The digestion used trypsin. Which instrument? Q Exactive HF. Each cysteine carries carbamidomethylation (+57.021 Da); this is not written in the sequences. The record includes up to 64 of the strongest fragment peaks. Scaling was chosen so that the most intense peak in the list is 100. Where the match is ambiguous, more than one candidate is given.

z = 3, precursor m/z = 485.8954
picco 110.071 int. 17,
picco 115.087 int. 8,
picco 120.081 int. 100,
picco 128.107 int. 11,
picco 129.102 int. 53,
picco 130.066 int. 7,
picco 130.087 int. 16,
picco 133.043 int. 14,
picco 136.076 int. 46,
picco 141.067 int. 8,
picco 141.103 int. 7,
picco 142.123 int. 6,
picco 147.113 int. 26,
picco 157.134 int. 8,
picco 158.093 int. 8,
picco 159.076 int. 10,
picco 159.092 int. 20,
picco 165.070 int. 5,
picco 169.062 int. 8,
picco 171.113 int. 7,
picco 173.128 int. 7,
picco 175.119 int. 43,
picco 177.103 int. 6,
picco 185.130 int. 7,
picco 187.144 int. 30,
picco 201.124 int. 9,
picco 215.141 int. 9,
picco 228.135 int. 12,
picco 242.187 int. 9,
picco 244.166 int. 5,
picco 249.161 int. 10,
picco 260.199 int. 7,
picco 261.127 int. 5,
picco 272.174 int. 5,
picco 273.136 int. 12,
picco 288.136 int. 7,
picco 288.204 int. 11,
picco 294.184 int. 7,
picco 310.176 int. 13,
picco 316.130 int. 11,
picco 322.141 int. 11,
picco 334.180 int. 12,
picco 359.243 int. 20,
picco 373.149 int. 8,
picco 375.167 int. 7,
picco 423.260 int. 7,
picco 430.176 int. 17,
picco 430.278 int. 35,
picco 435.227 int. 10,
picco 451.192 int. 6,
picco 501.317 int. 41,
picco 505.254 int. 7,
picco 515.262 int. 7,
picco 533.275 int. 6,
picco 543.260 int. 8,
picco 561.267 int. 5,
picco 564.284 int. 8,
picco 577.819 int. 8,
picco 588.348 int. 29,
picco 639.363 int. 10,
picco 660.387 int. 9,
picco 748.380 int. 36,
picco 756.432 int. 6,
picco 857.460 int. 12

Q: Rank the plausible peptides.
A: EGFGGLM(ox)CSAAAIR (99%)

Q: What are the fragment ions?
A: 120.081 (imm F); 133.043 (imm C(cam)); 157.134 (int. AI-CO); 158.093 (y(1)-NH3+); 159.076 (a(2)+); 169.062 (b(2)-H2O+); 171.113 (int. GL); 175.119 (y(1)+); 185.130 (int. AI); 228.135 (int. GGL); 261.127 (int. LM(ox)); 288.204 (y(2)+); 316.130 (b(3)-H2O+); 359.243 (y(3)+); 373.149 (b(4)-H2O+); 430.176 (b(5)-H2O+); 430.278 (y(4)+); 501.317 (y(5)+); 533.275 (a(6)+); 543.260 (b(6)-H2O+); 561.267 (b(6)+); 588.348 (y(6)+); 748.380 (y(7)+)

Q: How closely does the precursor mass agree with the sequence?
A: The deviation from the calculated m/z of 485.8955 is -0.2 ppm.